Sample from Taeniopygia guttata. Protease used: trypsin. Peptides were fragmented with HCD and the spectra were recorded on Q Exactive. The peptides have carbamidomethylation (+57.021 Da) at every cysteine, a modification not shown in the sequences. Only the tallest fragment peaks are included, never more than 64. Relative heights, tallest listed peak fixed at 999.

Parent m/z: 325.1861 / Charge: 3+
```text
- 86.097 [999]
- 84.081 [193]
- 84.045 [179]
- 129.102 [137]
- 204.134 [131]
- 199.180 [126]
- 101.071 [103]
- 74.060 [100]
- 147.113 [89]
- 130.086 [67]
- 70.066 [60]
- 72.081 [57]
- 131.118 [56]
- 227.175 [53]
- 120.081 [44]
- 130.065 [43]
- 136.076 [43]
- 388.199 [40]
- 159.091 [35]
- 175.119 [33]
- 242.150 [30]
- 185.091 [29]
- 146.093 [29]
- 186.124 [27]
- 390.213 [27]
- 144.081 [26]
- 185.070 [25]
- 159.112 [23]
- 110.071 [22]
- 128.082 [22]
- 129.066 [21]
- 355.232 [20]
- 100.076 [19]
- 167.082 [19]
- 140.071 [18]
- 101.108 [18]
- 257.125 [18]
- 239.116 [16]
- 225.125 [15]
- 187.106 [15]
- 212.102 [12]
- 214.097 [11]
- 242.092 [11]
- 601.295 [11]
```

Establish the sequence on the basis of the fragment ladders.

Given a precursor m/z of 325.1861 and a charge of 3+, the neutral mass equals 972.536 Da.

The y series goes from the C-terminus, and its starting value is water plus a proton (19.018):
y1 147.113: +128.095 = K
y2 204.134: +57.021 = G
y3 390.213: +186.079 = W
MH+ minus the last y ion: 583.33 = an unread stretch

b series, N-terminal end first, starting from the mass of a proton (1.007):
b2 227.175: +226.168 = a mass that would fit L/I + L/I
b3 355.232: +128.057 = Q

Between the cleavages of b 355.232 and y 390.213, by the precursor mass: 229.11 = maybe Q + T; order not shown

Reading, N- to C-terminus: <gap 226.168>Q<gap 229.11>WGK (unresolved stretches are given as masses).

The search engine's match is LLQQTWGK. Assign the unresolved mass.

The gap of 226.168 is LL, calculated 226.168.
The gap of 229.11 is QT, calculated 229.106.
Peptide mass: 972.539 Da (calculated).

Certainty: 0.99
Fragment annotation: y1^2 74.060, imm Q-NH3 84.045, imm K-NH3 84.081, imm L/I 86.097, imm Q 101.071, imm K 101.108, y1-H2O 129.102, y1-NH3 130.086, y1 147.113, imm W 159.091, y2-H2O 186.124, y2-NH3 187.106, a2 199.180, y2 204.134, b2 227.175, internal-LQ 242.150, internal-QQ 257.125, b3 355.232, y3 390.213